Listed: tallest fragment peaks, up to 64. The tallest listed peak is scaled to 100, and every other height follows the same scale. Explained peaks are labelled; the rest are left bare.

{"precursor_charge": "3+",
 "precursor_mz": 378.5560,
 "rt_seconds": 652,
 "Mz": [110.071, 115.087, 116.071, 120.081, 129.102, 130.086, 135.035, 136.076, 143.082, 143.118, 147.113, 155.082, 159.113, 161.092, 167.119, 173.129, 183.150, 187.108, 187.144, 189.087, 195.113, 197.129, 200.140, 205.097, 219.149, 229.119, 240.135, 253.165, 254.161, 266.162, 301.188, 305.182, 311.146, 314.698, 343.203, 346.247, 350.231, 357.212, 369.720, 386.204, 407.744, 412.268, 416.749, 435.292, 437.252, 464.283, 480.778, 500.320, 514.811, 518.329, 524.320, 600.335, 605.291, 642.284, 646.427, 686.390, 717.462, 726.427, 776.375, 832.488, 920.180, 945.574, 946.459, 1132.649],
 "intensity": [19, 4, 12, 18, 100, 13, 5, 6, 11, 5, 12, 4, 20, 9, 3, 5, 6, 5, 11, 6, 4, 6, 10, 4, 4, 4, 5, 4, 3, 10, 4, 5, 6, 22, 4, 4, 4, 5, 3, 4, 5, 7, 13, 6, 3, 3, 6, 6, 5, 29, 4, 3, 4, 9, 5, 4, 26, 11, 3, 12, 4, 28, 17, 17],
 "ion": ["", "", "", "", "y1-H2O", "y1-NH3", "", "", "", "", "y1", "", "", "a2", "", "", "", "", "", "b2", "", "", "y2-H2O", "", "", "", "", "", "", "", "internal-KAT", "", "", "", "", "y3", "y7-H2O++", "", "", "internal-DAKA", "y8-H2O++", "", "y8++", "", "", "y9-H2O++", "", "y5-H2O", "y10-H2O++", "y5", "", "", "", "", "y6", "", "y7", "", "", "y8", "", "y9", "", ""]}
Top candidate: STLDAKATKAK, 0.99
PTMs: none; Calculated mass: 1132.6452 Da; Bonds covered: 7 of 10; Source protein: 3-beta-hydroxysteroid-Delta(8),Delta(7)-isomerase (EBP, Q15125); Position in protein: 216-226; Species: Homo sapiens; Precursor neutral mass: 1132.646 Da; Stretches of unproven order: S1-T2, A7-T8, K9-A10

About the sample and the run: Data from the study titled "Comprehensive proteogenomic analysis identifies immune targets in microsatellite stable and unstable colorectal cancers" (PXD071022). The sample analysed here came from Homo sapiens. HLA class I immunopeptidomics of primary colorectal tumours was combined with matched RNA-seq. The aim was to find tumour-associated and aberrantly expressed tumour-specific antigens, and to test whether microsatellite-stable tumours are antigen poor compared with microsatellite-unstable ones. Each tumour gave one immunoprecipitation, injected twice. Conditions of this sample: material: primary tumor tissue (colon); clinical group: colorectal adenocarcinoma; extract: HLA class I peptides (W6/32 immunoprecipitation). These are peptides measured without any protease digest. Instrument | Orbitrap Ascend.